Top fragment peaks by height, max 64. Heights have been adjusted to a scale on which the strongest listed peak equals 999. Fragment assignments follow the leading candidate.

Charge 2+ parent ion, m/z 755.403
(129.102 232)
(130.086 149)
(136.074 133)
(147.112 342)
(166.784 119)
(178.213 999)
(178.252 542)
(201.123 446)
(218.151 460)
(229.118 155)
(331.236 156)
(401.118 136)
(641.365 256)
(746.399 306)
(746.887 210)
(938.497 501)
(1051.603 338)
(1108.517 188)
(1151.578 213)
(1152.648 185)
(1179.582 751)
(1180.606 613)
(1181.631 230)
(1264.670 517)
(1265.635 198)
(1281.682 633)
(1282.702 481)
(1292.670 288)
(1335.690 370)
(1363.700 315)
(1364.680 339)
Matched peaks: no assignments
Peptide: unassigned
Neutral mass: 1508.791 Da

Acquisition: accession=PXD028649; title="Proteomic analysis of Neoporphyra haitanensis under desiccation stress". Species of origin: Pyropia haitanensis. The study asks how the intertidal red alga Neoporphyra haitanensis responds at the protein level to desiccation and rehydration cycling. Thalli were air-dried to set relative water contents and then rehydrated. These runs compare fully hydrated thalli with thalli dried to 5% relative water content, using label-free proteomics. Sample conditions: material: thalli; treatment: hydrated (control). enzyme=trypsin. Instrument = Orbitrap Fusion Lumos; fragmentation = HCD.